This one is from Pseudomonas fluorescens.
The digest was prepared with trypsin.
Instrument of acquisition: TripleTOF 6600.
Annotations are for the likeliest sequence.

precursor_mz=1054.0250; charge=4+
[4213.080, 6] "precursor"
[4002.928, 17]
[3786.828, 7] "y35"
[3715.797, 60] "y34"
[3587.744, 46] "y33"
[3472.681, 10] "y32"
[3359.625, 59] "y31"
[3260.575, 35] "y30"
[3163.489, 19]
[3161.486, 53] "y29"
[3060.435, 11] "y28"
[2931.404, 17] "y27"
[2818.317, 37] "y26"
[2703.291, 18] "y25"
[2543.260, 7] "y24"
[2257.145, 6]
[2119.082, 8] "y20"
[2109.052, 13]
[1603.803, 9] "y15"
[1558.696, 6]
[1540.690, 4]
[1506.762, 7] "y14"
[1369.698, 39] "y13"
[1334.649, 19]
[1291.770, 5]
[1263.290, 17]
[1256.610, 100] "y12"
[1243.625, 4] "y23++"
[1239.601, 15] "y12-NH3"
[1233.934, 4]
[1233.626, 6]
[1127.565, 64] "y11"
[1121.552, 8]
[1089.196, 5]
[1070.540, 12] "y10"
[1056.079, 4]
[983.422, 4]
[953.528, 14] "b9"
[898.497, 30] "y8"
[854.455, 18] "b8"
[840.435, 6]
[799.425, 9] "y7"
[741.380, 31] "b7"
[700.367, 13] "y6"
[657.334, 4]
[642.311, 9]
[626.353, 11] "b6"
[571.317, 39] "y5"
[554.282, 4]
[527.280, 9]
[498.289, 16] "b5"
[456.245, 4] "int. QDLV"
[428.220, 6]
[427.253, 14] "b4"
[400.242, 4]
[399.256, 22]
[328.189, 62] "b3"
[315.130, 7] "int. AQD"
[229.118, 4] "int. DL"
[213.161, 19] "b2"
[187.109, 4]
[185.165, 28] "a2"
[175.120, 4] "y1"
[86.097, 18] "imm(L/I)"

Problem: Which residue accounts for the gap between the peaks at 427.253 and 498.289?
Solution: The peaks are 71.036 apart, matching alanine (A) with residue mass 71.037.

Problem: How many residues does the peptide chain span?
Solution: Number of residues: 39.

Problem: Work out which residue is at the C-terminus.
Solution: Arginine (R).

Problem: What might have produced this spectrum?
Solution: LVDVAQDLVVTEIDC[Carbamidomethyl]GTEHGLLMTPHIEGGDVVEPLGER
Confidence in the match: confident

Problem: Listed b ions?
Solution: b2, b3, b4, b5, b6, b7, b8 and b9.

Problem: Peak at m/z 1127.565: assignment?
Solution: m/z 1127.565 = y11; the last 11 residues (GGDVVEPLGER), charge 1+.